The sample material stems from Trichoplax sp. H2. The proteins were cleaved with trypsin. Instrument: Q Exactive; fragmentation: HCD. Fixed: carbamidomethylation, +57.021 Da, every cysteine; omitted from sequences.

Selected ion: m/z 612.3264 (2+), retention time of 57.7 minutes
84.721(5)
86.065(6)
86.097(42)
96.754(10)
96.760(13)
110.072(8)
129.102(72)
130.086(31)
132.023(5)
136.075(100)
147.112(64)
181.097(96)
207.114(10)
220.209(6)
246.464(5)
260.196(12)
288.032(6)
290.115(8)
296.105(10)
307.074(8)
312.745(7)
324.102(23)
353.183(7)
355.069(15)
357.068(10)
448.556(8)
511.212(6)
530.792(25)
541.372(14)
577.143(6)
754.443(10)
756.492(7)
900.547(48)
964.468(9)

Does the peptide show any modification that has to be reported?
No modification to report.

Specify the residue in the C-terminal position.
Lysine, K.

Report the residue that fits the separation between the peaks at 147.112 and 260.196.
Gap of 113.084 observed, consistent with residue mass 113.084 for leucine or isoleucine (L/I).

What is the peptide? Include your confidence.
YCGSSKPALIK (confidence 99%)

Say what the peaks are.
y1	147.112
y2	260.196
y5	541.372
y7	756.492
y9	900.547
y10 2+	530.792
b2	324.102
b9	964.468
y1-H2O	129.102
y1-NH3	130.086
a2	296.105
imm(L/I)	86.097
imm(Y)	136.075

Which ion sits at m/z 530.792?
The ion observed at m/z 530.792 is y10 2+. It represents the last 10 residues (CGSSKPALIK), charge 2+.